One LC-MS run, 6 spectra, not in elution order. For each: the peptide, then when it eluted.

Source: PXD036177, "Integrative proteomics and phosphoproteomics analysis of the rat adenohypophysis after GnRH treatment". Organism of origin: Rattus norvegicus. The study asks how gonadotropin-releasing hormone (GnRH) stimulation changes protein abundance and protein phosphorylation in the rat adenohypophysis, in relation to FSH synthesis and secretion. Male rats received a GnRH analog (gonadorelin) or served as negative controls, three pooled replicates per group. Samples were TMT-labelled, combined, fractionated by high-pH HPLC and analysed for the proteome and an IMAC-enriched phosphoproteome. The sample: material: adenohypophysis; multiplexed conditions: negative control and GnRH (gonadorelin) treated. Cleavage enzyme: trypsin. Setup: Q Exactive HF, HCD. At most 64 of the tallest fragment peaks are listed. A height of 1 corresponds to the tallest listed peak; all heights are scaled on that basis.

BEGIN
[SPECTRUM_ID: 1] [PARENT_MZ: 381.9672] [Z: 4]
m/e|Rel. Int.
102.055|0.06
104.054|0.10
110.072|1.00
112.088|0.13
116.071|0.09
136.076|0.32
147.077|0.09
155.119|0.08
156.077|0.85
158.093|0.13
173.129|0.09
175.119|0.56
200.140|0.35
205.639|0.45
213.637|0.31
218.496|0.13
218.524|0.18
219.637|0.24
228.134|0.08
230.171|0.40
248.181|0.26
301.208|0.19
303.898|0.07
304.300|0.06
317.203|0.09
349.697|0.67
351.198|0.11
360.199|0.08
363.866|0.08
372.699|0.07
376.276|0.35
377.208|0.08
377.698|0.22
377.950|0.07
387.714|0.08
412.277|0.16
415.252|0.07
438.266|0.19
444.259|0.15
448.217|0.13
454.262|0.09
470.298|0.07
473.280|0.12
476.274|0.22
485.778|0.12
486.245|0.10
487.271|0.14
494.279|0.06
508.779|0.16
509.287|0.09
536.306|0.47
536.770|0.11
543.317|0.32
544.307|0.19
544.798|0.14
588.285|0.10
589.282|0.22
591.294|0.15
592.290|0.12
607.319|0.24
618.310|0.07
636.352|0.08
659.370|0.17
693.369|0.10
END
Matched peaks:
175.119,y1 +R
387.714,y6++
444.259,y7++ +L
508.779,y8++ +E
301.208,b1 +[TMT6plex]-A
438.266,b2 +H
219.637,b2++
158.093,y1-NH3
102.055,imm E
110.072,imm H
112.088,imm R-NH3
230.171,cleaved tag
Best hit: [TMT6plex]-AHAELSREVQR
Match confidence: 99%
Next best: none found
Retention time: 10.8 min

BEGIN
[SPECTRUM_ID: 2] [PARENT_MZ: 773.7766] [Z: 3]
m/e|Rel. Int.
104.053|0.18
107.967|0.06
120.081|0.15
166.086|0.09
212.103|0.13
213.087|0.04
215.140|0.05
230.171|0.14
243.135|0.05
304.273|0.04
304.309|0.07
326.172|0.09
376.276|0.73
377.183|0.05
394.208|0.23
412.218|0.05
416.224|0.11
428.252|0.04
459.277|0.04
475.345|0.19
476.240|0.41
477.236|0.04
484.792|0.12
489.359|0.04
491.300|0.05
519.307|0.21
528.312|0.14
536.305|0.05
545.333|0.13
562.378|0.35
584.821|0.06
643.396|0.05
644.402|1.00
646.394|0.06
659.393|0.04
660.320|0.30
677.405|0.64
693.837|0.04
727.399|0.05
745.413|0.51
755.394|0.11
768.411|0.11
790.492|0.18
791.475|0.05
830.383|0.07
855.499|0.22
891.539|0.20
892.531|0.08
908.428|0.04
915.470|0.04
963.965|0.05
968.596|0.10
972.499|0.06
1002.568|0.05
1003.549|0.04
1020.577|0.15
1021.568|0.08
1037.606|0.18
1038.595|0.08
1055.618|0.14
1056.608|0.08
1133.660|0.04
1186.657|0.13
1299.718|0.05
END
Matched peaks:
376.276,y1 +K[TMT6plex]
475.345,y2 +V
562.378,y3 +S
677.405,y4 +D
790.492,y5 +I
891.539,y6 +T
1020.577,y7 +E
1133.660,y8 +L
545.333,b3 +[TMT6plex]-LMA
644.402,b4 +V
855.499,b6 +PN
1055.618,b8 +LS
1186.657,b9 +M
659.393,y4-H2O
1002.568,y7-H2O
1003.549,y7-NH3
1037.606,b8-H2O
1038.595,b8-NH3
212.103,int(PN)
215.140,int(TI)
243.135,int(LE)
412.218,int(PNLS)
104.053,imm M
230.171,cleaved tag
Best hit: [TMT6plex]-LMAVPNLSMLETIDSVK[TMT6plex]
Match confidence: 99%
Next best: none found
Retention time: 55.9 min

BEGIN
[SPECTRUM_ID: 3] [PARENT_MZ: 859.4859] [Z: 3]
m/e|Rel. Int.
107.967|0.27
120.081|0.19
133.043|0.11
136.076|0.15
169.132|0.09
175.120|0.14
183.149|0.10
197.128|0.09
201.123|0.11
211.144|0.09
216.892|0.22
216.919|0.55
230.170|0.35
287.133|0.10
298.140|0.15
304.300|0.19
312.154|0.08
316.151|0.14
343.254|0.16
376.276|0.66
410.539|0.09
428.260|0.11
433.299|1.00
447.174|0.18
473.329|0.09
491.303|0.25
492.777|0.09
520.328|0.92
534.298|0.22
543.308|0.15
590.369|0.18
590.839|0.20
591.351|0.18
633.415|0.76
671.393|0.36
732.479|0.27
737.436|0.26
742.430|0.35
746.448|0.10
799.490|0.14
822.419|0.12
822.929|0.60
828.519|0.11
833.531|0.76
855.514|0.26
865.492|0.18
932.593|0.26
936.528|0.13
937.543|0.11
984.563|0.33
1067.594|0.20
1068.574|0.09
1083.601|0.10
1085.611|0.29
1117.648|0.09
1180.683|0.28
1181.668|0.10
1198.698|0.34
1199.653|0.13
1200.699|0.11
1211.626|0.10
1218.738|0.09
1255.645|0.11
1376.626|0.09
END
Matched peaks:
376.276,y1 +K[TMT6plex]
433.299,y2 +G
520.328,y3 +S
633.415,y4 +L
732.479,y5 +V
833.531,y6 +T
932.593,y7 +V
1218.738,y10 +TNA
671.393,b4
742.430,b5 +A
855.514,b6 +L
984.563,b7 +E
1085.611,b8 +T
1198.698,b9 +I
1200.699,y10-H2O
1067.594,b8-H2O
1068.574,b8-NH3
1180.683,b9-H2O
1181.668,b9-NH3
201.123,int(VT)
287.133,int(TNA)
133.043,imm C(cam)
230.170,cleaved tag
Best hit: [TMT6plex]-DQVVALETIC[Carbamidomethyl]TNAVTVLSGK[TMT6plex]
Match confidence: 99%
Next best: none found
Retention time: 53.4 min

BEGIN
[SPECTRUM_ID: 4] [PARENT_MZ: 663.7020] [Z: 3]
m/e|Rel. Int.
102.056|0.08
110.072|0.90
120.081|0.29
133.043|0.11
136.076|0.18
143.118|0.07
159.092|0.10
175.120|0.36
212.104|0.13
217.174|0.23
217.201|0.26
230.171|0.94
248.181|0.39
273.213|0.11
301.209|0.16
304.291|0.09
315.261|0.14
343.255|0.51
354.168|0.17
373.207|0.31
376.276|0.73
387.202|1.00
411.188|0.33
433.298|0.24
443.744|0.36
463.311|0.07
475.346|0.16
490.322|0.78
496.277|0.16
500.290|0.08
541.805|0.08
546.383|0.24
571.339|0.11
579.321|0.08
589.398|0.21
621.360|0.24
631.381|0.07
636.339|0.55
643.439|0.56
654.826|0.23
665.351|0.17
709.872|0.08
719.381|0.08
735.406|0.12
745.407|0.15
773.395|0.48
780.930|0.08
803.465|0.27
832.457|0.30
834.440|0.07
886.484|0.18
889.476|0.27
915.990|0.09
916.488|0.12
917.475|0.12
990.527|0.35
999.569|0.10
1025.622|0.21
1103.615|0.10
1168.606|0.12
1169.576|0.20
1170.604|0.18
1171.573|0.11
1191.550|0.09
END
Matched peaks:
376.276,y1 +K[TMT6plex]
433.298,y2 +G
490.322,y3 +G
621.360,y4 +M
735.406,y5 +N
832.457,y6 +P
889.476,y7 +G
990.527,y8 +T
1103.615,y9 +I
636.339,b3 +[TMT6plex]-QMF
773.395,b4 +H
387.202,b4++
886.484,b5 +I
443.744,b5++
999.569,b6 +I
500.290,b6++
579.321,b8++ +TG
541.805,b7-H2O++
745.407,a4
212.104,int(PN)
110.072,imm H
120.081,imm F
230.171,cleaved tag
Best hit: [TMT6plex]-QMFHIITGPNMGGK[TMT6plex]
Match confidence: 99%
Next best: none found
Retention time: 42.8 min

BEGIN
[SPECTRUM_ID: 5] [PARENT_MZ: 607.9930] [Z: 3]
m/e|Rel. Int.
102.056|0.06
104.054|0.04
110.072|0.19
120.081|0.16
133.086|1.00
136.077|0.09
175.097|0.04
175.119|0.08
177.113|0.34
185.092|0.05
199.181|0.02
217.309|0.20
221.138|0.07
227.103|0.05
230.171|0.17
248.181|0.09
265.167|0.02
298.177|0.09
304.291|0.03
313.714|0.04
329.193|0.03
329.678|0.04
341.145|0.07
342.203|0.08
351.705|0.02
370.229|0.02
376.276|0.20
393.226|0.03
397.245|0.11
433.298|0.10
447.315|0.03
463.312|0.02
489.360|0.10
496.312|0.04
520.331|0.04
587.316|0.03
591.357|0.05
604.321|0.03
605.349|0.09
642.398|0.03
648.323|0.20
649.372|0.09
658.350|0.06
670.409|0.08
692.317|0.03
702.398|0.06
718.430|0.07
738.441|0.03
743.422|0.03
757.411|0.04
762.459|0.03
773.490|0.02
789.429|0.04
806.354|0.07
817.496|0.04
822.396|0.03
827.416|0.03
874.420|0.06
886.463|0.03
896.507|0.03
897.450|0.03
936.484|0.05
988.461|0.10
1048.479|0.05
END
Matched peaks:
175.119,y1 +R
329.193,y3 +PG
605.349,y5 +YL
702.398,y6 +P
351.705,y6++
789.429,y7 +S
936.484,y8 +F
587.316,b3 +[TMT6plex]-HGY
658.350,b4 +A
329.678,b4++
757.411,b5 +V
886.463,b6 +E
102.056,imm E
110.072,imm H
120.081,imm F
136.077,imm Y
230.171,cleaved tag
Best hit: [TMT6plex]-HGYAVEFSPYLPGR
Match confidence: 90%
Next best: none found
Retention time: 39.9 min

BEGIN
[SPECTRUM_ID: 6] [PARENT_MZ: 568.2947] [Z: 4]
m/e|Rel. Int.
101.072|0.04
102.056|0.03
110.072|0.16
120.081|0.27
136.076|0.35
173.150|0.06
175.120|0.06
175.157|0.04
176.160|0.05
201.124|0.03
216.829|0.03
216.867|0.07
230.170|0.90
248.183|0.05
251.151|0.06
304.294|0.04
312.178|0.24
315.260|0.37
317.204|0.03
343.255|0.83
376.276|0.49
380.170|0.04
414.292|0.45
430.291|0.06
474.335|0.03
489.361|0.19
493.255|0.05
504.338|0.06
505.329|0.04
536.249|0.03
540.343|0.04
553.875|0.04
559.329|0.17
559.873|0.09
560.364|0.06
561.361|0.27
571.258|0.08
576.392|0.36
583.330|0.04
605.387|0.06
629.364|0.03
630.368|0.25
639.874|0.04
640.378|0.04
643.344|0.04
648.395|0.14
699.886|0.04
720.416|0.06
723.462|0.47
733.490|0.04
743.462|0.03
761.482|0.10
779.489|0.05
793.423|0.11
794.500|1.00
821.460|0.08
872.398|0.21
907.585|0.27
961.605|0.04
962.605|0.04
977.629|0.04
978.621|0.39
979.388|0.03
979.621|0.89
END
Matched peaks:
175.120,y1 +R
312.178,y2 +H
571.258,y5 +GSD
872.398,y8 +PGF
493.255,y9++ +L
317.204,b1 +[TMT6plex]-S
430.291,b2 +L
559.329,b3 +E
630.368,b4 +A
793.423,b5 +Y
643.344,b9++
699.886,b10++ +L
101.072,imm Q
102.056,imm E
110.072,imm H
120.081,imm F
136.076,imm Y
230.170,cleaved tag
Best hit: [TMT6plex]-SLEAYLNQHLPGFGSDHR
Match confidence: 99%
Next best: none found
Retention time: 45.5 min